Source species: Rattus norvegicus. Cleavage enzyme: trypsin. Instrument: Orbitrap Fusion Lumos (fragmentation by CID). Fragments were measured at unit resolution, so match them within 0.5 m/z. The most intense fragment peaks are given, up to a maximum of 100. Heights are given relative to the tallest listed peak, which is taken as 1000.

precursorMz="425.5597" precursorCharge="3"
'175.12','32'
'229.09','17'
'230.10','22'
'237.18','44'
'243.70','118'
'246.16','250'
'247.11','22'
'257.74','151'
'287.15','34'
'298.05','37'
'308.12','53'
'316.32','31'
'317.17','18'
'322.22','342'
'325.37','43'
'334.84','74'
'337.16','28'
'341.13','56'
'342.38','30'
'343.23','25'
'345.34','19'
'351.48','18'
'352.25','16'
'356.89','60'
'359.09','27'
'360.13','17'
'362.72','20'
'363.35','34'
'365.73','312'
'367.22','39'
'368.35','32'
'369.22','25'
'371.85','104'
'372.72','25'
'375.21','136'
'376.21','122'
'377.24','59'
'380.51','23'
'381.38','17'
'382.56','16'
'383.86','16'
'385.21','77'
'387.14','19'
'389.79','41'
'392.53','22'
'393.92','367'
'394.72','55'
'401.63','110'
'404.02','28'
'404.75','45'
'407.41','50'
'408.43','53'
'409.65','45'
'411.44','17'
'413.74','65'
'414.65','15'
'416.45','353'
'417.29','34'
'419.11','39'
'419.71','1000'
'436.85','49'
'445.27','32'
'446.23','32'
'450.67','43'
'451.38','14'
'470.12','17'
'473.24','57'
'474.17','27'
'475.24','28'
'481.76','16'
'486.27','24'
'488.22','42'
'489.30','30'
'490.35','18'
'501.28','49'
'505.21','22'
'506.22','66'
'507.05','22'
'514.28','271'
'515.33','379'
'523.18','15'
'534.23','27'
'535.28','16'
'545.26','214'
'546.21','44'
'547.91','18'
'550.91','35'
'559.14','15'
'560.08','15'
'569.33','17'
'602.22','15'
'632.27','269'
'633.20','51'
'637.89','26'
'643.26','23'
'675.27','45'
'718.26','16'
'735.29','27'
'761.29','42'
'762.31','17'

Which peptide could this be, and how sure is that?
  [+229.1629]-FHESGLEAR - 99%

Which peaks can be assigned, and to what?
175.12: y1+ +R
246.16: y2+ +A
375.21: y3+ +E
488.22: y4+ +L
545.26: y5+ +G
632.27: y6+ +S
761.29: y7+ +E
514.28: b2+ +[+229.1629]-FH
257.74: b2++
643.26: b3+ +E
322.22: b3++
365.73: b4++ +S
393.92: b5++ +G
515.33: b7++ +LE
486.27: a2+
419.71: p-H2O+++
546.21: y5+ isotope
633.20: y6+ isotope
762.31: y7+ isotope

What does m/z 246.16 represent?
The peak at m/z 246.16 is assigned to y2+, which represents the last 2 residues (AR), charge 1+.

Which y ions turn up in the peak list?
y1, y2, y3, y4, y5, y6 and y7.

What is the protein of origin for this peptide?
Apolipoprotein B-100 (Apob, Q7TMA5), residues 894 to 902.